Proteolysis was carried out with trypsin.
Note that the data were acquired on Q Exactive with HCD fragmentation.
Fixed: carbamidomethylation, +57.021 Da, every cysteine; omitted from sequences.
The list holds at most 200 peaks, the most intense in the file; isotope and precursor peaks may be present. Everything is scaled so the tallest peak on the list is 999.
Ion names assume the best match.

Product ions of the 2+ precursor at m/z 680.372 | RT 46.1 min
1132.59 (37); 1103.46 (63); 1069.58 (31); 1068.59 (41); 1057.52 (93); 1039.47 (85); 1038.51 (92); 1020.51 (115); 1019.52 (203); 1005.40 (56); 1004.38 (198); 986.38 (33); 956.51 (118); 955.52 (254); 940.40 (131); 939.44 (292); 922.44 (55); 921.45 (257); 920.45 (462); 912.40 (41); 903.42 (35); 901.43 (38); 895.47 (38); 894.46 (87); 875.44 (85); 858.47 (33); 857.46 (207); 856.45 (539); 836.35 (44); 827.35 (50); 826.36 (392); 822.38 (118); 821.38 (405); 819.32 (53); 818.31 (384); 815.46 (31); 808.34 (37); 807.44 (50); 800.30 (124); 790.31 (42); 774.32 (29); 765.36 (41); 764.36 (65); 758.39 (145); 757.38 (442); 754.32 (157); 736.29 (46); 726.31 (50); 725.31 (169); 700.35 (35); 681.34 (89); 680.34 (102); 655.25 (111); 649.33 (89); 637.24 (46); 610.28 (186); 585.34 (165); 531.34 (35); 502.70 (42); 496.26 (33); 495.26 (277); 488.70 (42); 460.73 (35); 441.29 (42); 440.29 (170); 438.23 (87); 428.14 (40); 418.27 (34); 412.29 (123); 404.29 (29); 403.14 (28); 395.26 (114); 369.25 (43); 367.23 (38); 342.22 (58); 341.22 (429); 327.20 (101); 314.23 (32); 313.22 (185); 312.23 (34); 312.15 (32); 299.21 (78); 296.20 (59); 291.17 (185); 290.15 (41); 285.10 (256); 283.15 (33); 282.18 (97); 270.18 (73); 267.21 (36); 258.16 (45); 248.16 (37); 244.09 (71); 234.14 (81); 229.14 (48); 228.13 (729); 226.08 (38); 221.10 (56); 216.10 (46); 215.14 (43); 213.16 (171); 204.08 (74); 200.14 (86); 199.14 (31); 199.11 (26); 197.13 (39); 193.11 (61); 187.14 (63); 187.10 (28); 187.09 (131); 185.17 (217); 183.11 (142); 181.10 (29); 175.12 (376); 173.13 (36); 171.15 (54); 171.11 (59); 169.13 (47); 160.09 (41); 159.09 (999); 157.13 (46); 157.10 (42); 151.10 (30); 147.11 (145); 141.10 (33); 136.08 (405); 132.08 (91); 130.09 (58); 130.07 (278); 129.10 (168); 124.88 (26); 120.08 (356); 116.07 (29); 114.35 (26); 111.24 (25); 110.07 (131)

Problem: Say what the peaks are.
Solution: 175.12 (y1 +R), 290.15 (y2 +D), 649.33 (y5 +VM(+15.99)L), 764.36 (y6 +D), 821.38 (y7 +G), 920.45 (y8 +V), 460.73 (y8²⁺), 1019.52 (y9 +V), 1132.59 (y10 +L), 228.13 (b3 +AGV), 341.22 (b4 +L), 440.29 (b5 +V), 585.34 (y5-CH4SO), 757.38 (y7-CH4SO), 856.45 (y8-CH4SO), 903.42 (y8-NH3), 955.52 (y9-CH4SO), 200.14 (a3), 313.22 (a4), 412.29 (a5), 270.18 (internal-GVL), 369.25 (internal-GVLV), 229.14 (b3+i), 314.23 (a4+i), 342.22 (b4+i), 758.39 (y7-CH4SO+i), 765.36 (y6+i), 822.38 (y7+i), 857.46 (y8-CH4SO+i), 858.47 (y8-CH4SO+2i), 956.51 (y9-CH4SO+i)

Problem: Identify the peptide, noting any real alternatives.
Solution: AGVLVVGDVM(+15.99)LDR, 99%

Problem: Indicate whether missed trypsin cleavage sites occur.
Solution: There are none.

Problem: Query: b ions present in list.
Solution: b3, b4 and b5.

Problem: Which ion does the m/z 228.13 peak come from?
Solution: m/z 228.13 corresponds to b3, i.e. the first 3 residues (AGV), charge 1+.